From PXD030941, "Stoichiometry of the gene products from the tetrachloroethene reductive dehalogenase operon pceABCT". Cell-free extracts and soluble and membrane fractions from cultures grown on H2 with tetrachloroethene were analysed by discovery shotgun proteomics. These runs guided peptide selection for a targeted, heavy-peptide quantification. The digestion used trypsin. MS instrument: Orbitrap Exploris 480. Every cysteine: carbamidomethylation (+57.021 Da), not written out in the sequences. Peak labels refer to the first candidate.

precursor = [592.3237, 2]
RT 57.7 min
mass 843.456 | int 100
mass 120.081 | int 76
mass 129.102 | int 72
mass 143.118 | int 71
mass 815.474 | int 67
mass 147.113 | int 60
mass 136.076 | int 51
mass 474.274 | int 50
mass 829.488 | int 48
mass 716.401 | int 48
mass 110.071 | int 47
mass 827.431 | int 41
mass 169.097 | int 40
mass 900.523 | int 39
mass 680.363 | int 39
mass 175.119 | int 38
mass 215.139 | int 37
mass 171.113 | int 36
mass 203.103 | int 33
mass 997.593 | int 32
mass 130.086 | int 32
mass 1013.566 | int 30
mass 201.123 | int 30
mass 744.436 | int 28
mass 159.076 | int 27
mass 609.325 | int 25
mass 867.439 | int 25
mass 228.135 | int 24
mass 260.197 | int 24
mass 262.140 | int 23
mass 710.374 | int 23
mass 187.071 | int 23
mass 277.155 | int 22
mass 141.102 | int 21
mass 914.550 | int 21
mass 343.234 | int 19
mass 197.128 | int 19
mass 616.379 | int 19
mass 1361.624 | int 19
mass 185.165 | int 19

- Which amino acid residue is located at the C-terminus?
  Lysine, K.

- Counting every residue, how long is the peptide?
  11 amino acid residues.

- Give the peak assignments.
  129.102 -> y1-H2O | 147.113 -> y1 | 474.274 -> y4 | 829.488 -> y7 | 716.401 -> y6 | 900.523 -> y8 | 130.086 -> y1-NH3 | 159.076 -> a2 | 710.374 -> b7 | 187.071 -> b2

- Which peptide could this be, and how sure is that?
  * ADPAIIEPVMK - very strong, 99%

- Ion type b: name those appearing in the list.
  b2 and b7.

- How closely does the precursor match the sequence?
  The m/z calculates to 592.3232, so the error is +0.8 ppm.

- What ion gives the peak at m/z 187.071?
  Identity of m/z 187.071: b2 - the first 2 residues (AD), charge 1+.